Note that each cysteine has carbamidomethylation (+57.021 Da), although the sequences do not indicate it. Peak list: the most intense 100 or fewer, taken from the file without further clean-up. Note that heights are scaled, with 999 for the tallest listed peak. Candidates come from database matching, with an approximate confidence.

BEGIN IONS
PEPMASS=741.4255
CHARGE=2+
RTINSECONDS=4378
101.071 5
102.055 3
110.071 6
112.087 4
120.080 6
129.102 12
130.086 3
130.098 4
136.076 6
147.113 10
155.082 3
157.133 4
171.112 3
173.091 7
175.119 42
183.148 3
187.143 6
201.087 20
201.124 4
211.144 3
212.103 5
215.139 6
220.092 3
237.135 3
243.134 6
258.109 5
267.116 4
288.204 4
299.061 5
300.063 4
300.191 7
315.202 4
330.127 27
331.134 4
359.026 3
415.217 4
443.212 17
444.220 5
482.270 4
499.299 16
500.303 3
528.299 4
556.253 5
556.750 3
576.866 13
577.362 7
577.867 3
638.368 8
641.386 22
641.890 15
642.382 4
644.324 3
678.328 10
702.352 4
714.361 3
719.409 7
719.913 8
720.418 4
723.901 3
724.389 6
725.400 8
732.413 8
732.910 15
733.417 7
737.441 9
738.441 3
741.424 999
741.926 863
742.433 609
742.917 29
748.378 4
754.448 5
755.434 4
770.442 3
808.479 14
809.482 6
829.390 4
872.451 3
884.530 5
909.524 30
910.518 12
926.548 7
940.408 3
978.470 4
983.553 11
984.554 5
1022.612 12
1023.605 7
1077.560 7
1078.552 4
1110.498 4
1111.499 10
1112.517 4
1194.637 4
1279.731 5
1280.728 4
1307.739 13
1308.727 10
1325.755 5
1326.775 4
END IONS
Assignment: AEELLTAVRPNIR (0.99)
Elemental formula: C64H112N20O20
Theoretical neutral mass: 1480.8362 Da
Observed mass: 1480.836 Da
Labelled peaks: 175.12 [y1], 288.20 [y2], 499.30 [y4], 926.55 [y8], 576.87 [y10^2], 641.39 [y11^2], 201.09 [b2], 330.13 [b3], 443.21 [b4], 983.55 [b9], 1194.64 [b11], 1307.74 [b12], 482.27 [y4-17], 638.37 [y5-17], 737.44 [y6-17], 808.48 [y7-17], 909.52 [y8-17], 1022.61 [y9-17], 173.09 [a2], 415.22 [a4], 1279.73 [a12], 732.41 [parent-18^2], 732.91 [parent-17^2], 741.42 [parent^2], 171.11 [internal AV], 187.14 [internal LT-28], 212.10 [internal PN], 215.14 [internal LT], 243.13 [internal EL], 102.06 [imm. E], 112.09 [imm. R-17], 331.13 [b3 iso1], 444.22 [b4 iso1], 500.30 [y4 iso1], 577.36 [y10^2 iso1], 577.87 [y10^2 iso2], 641.89 [y11^2 iso1], 733.42 [parent-17^2 iso1], 738.44 [y6-17 iso1], 741.93 [parent^2 iso1], 742.43 [parent^2 iso2], 809.48 [y7-17 iso1], 984.55 [b9 iso1], 1280.73 [a12 iso1]

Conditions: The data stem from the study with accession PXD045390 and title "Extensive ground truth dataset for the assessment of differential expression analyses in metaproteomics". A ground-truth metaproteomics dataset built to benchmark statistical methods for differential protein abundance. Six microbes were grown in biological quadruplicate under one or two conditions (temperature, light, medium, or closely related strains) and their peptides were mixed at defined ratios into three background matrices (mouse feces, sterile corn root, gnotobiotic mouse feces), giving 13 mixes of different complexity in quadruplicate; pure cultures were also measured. Proteolytic enzyme: trypsin. Precursors were fragmented using HCD; instrument: Orbitrap Exploris 480.